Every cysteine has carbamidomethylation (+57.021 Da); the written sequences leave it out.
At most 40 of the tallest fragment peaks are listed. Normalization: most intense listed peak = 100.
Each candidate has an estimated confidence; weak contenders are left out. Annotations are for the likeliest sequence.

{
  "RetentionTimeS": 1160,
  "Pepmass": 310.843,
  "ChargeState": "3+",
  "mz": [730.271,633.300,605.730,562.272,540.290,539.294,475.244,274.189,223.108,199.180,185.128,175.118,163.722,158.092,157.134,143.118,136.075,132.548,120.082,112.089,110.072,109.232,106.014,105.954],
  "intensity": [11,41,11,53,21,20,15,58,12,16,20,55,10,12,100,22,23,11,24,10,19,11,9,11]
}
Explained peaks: y1 at 175.118; y3 at 475.244; y4 at 562.272; y5 at 633.300; b2 at 185.128; y1-17 at 158.092; a2 at 157.134; imm. H at 110.072; imm. Y at 136.075
Hits:
- ALLASYHR | 99%
Modified residues: none | Chemical formula: C42H67N13O11 | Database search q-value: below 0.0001 | Organism: Mycobacterium tuberculosis | Precursor neutral mass: 929.507 Da

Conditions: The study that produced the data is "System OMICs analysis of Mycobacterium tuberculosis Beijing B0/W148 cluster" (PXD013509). Sample: Mycobacterium tuberculosis. Sample conditions: material: cells; medium: Middlebrook 7H9 with OADC; extract: whole-cell lysate, in-gel trypsin digest. The proteins were cleaved with trypsin. Tandem mass spectra were obtained on Q Exactive.